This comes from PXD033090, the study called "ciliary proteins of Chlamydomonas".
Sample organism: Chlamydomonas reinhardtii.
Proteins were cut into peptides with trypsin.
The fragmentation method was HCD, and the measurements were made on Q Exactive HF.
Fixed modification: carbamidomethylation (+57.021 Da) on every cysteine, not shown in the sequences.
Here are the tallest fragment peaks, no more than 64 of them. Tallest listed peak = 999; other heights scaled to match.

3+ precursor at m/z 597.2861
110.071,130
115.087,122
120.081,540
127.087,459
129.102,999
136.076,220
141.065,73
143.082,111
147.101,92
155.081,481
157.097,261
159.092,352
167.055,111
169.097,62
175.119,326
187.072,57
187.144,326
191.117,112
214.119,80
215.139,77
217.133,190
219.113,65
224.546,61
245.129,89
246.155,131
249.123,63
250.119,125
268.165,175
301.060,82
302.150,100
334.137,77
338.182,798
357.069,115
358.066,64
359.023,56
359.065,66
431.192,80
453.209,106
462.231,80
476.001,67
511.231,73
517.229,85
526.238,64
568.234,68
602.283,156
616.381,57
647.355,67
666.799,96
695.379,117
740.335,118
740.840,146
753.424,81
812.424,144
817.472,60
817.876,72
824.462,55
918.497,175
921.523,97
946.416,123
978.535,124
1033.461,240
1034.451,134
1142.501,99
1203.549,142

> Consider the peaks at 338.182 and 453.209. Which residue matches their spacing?
Delta = 115.027; match: aspartate (D) (residue mass 115.027).

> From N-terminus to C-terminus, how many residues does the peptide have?
Peptide length = 16 residues.

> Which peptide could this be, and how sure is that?
GVGPFEGLSSYKDDYR (confidence 99%)

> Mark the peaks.
120.08: immonium F, 127.09: internal GP-CO, 129.10: a2, 136.08: immonium Y, 155.08: internal GP, 157.10: b2, 175.12: y1, 187.07: internal EG, 214.12: b3, 217.13: internal PF-CO, 245.13: internal PF, 302.15: internal GPF, 334.14: internal FEG, 338.18: y2, 431.19: internal GPFE, 453.21: y3, 517.23: y8++, 568.23: y4, 602.28: y10++, 666.80: y11++, 740.34: y12++, 740.84: y12++ iso1, 946.42: y7, 1033.46: y8, 1203.55: y10

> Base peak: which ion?
The annotation at m/z 129.102 is a2, which stands for the first 2 residues (GV), charge 1+, minus CO.

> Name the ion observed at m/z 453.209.
m/z 453.209 corresponds to y3, i.e. the last 3 residues (DYR), charge 1+.

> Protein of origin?
Uncharacterized protein (CHLRE_06g278194v5, A8J907), residues 166 to 181.